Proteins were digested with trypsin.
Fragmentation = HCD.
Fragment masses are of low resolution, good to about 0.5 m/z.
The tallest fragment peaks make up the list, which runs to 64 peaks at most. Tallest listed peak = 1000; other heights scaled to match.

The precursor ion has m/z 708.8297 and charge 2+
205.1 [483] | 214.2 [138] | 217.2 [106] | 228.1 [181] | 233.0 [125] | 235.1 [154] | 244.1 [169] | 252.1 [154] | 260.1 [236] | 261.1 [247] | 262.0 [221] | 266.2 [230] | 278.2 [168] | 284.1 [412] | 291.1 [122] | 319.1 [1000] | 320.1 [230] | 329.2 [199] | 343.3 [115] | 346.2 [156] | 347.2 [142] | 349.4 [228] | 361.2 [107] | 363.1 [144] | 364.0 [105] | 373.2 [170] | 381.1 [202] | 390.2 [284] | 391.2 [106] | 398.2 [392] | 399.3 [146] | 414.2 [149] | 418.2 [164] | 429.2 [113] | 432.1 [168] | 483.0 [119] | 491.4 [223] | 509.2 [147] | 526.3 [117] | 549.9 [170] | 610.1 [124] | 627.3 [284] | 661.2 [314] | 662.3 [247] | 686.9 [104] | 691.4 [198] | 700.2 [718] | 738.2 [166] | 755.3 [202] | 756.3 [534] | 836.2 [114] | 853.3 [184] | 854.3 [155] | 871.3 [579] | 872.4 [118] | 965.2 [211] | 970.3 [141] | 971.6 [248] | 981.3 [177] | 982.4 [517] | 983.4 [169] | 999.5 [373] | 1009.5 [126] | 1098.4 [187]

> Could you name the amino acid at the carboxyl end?
Lysine, symbol K.

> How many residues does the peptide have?
12 residues.

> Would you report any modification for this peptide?
No modification to report.

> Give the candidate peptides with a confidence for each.
GFNVQDETQNHK (0.99)

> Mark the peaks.
319.1 is b3, 871.3 is y7, 756.3 is y6, 982.4 is y8-NH3, 205.1 is b2, 284.1 is y2, 398.2 is y3, 999.5 is y8, 661.2 is b6, 390.2 is a4, 627.3 is y5, 381.1 is y3-NH3, 1098.4 is y9, 549.9 is y9^2, 983.4 is y8-NH3 13C, 418.2 is b4, 509.2 is y4-NH3, 399.3 is y3 13C, 291.1 is a3, 872.4 is y7 13C, 526.3 is y4